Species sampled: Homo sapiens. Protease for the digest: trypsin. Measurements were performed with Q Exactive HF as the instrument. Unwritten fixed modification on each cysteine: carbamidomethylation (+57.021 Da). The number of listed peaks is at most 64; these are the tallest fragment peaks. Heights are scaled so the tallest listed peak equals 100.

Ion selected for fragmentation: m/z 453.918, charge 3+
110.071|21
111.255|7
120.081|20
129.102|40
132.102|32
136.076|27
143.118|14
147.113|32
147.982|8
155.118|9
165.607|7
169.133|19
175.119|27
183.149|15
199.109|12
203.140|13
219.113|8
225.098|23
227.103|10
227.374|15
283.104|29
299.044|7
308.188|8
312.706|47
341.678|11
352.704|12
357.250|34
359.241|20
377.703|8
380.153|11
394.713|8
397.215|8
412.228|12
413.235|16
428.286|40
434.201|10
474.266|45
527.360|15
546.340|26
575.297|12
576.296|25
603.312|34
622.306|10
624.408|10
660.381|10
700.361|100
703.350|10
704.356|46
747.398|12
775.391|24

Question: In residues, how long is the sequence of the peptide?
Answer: A total of 12 residues.

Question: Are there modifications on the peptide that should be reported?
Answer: No modification to report.

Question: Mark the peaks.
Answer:
120.081: F immonium
129.102: b2^2
175.119: y1
341.678: y6-18^2
359.241: y3
474.266: y4
546.340: b5
603.312: y5
660.381: b6
700.361: y6

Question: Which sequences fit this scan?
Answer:
* KKAFANPEDALR - very high

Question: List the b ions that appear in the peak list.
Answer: b2, b5 and b6.

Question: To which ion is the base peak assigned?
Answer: Identity of m/z 700.361: y6 - the last 6 residues (PEDALR), charge 1+.

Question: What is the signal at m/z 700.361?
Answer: The ion y6 gives the peak at m/z 700.361; it corresponds to the last 6 residues (PEDALR), charge 1+.

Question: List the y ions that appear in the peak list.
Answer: y1, y3, y4, y5 and y6.